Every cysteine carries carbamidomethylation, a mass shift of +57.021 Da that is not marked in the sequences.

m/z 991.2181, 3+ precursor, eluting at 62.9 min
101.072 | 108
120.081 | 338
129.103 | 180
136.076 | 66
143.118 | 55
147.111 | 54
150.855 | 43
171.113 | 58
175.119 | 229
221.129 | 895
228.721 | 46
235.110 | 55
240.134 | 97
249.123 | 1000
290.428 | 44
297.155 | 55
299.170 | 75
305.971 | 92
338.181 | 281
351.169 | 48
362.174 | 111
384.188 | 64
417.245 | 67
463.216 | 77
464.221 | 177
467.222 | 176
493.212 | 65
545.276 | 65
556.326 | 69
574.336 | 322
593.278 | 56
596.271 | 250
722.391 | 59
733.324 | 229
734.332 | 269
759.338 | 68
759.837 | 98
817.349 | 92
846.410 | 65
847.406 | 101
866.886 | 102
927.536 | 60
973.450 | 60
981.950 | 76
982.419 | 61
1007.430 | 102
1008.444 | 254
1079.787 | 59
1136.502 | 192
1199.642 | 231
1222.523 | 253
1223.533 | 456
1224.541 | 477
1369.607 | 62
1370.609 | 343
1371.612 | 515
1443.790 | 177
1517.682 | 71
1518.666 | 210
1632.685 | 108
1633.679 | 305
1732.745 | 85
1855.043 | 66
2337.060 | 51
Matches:
* GIQKFPGINYPVLTPNLKGFEAAVAAGAK - 90%
Mods: none
Precursor error: -0.2 ppm
Source protein: Hydroxymethylglutaryl-CoA lyase, mitochondrial (HMGCL, P35914)
Location: 94-122
Taxon: Homo sapiens
Order not fixed by the main ion series: G1-I2, K4-F5, P6-Y10, P11-T14, P15-V24, A25-A28
Assigned peaks: y1 147.111, y5 417.245, y15 1443.790, y15(2+) 722.391, y19(2+) 927.536, y24(2+) 1199.642, b2 171.113, b3 299.170, b5 574.336, y1-H2O 129.103, b5-H2O 556.326, a2 143.118, Q immonium 101.072, F immonium 120.081, Y immonium 136.076

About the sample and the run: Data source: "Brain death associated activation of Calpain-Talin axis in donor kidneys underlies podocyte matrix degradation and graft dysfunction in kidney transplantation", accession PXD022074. Derived from Homo sapiens. Experimental condition: run type: fraction series; material: kidney cortex biopsy, pooled; fraction: gel slice 17. The enzyme used for digestion was trypsin. These spectra were measured on Q Exactive HF.